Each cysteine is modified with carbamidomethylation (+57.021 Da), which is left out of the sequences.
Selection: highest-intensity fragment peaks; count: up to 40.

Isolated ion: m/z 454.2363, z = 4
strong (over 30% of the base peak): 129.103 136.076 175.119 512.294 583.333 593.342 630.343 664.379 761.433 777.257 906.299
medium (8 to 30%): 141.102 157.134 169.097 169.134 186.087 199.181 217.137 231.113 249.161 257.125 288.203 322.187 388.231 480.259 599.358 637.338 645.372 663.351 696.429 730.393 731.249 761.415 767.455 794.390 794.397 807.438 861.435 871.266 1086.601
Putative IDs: {"LKSEDM[Oxidation]AAANALASHLR": "very likely"}
PTMs: oxidation on M6
Calculated monoisotopic mass: 1812.9152 Da
Error: +0.5 ppm
Share of listed intensity explained: 16%
Cleavages seen: 5 of 16
From protein: Cysteine--tRNA ligase (cysS, A0A421ILF2)
Position in protein: 369-385
Protein's organism: Enterobacter cloacae
Residues the ladder does not order: L1-N10, A11-L12, S14-H15
Peak annotations:
175.119 y1 +R
288.203 y2 +L
512.294 y4 +SH
583.333 y5 +A
767.455 y7 +AL

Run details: Species: Enterobacter cloacae. The sample: strain: ATCC 23355; material: cell lysate; extract: streptavidin enrichment of click-labelled proteins. Digestion protease: trypsin. The data come from Q Exactive Plus. The software merged each recognised isotope cluster into one peak at charge 1.